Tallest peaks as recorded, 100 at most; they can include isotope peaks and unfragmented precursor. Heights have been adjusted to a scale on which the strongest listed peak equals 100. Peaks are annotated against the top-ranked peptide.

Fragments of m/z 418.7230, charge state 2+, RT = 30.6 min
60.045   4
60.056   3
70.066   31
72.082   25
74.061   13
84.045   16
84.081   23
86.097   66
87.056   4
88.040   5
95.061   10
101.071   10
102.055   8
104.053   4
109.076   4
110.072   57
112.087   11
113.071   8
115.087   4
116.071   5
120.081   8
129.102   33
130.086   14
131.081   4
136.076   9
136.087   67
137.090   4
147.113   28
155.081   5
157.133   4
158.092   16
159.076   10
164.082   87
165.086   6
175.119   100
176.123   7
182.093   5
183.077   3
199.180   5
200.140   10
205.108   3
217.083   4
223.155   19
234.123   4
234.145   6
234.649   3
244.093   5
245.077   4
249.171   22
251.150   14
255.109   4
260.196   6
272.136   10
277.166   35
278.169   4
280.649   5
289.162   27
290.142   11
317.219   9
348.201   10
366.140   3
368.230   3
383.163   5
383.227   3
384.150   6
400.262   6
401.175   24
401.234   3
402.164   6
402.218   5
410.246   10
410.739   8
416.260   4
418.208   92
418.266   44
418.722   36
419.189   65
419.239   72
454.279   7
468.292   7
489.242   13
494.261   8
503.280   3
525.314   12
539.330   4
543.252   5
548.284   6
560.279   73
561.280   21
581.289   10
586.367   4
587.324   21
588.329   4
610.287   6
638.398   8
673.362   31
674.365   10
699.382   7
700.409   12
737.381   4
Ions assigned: y1 +R at 175.119; y2 +N at 289.162; y4 +AE at 489.242; y5 +A at 560.279; y6 +L at 673.362; b1 +[Delta:H(2)C(2)]-H at 164.082; b2 +L at 277.166; b3 +A at 348.201; b5 +AE at 548.284; y1-NH3 at 158.092; y2-NH3 at 272.136; y3-NH3 at 401.175; y5-NH3 at 543.252; b4-H2O at 401.234; a1 at 136.087; a2 at 249.171; parent^2+ at 418.722; internal-EN at 244.093; E-H2O immonium at 84.045; L/I immonium at 86.097; N immonium at 87.056; E immonium at 102.055; H immonium at 110.072; R-NH3 immonium at 112.087; a1 13C at 137.090; b1 13C at 165.086; y1 13C at 176.123; b2 13C at 278.169; y5 13C at 561.280; y6 13C at 674.365
Sequence: [Delta:H(2)C(2)]-HLAAENR
Chance of being right: 0.85
Alternatives: none
Modifications: an acetaldehyde adduct on the N-terminus | Calculated monoisotopic mass: 835.4300 Da | Mass error: +1.7 ppm | Intensity explained: 49% | Cleavages seen: 5 of 6 | Protein: Myosin-9 (Myh9, Q8VDD5) | Position in protein: 861-867 | Protein's organism: Mus musculus | Measured neutral mass: 835.431 Da | Stretches of unproven order: A4-E5

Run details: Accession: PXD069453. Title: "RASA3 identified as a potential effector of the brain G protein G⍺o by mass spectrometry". Origin (species): Mus musculus. Conditions of this sample: material: whole brain lysate immunoprecipitate; treatment: control IgG IP; extract: gel plug in-gel tryptic digest. Proteolysis was carried out with trypsin. Fragmentation: HCD; instrument: Q Exactive Plus.